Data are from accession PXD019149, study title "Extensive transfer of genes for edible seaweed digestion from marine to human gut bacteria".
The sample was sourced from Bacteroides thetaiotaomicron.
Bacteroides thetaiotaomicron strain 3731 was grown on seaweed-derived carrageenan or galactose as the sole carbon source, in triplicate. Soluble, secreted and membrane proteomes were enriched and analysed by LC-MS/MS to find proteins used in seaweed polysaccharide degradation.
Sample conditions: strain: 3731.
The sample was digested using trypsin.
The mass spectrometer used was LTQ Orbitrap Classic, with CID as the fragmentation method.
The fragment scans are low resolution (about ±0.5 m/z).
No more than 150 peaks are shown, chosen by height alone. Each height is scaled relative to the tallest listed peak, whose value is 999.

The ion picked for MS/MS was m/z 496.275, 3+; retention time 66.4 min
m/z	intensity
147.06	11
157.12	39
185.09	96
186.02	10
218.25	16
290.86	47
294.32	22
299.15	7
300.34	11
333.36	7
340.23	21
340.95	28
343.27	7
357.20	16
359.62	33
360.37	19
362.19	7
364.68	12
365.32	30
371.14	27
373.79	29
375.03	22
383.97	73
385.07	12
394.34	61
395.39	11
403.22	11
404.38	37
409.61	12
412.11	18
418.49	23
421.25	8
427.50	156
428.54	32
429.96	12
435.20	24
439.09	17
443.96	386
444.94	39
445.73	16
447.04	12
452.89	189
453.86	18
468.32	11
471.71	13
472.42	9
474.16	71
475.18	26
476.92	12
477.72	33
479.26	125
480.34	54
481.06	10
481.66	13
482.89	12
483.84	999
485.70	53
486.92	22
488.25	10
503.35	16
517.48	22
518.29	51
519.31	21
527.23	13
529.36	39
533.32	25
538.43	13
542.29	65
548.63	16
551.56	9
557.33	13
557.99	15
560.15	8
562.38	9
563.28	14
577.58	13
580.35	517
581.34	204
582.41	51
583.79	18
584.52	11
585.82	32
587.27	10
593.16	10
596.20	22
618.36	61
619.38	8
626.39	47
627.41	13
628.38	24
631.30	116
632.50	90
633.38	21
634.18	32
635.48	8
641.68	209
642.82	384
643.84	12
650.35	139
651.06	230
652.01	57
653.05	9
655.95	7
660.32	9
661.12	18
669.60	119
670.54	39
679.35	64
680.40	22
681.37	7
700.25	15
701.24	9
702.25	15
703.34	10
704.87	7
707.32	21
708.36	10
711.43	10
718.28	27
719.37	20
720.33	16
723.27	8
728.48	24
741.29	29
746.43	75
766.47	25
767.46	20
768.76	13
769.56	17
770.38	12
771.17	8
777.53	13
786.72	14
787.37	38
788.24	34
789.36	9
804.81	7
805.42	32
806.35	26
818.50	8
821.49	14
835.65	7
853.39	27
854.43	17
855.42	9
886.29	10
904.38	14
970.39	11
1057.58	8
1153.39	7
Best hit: AINLDTIQTLADAK
Confidence: good
Modifications: none
Elemental formula: C64H111N17O23
Matched intensity: 13%
Bonds covered: 6 of 13
Species: Bacteroides thetaiotaomicron
Neutral mass: 1485.803 Da
Fragment matches: 157.12 (a2), 185.09 (b2), 373.79 (y7++), 394.34 (b4-H2O), 395.39 (b4-H2O iso1), 404.38 (y4), 517.48 (y5), 618.36 (y6), 619.38 (y6 iso1), 628.38 (b6), 642.82 (y12-H2O++), 741.29 (b7), 746.43 (y7)